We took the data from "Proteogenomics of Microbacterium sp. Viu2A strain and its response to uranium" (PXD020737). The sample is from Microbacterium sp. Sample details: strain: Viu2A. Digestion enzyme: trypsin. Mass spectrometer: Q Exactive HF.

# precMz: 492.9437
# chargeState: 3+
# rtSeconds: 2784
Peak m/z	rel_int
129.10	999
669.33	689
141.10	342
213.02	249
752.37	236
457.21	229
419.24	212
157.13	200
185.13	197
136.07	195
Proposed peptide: KKARPQYADMLR (about even)
Labelled peaks:
- 129.10: b2²⁺
- 419.24: y3
- 136.07: immonium Y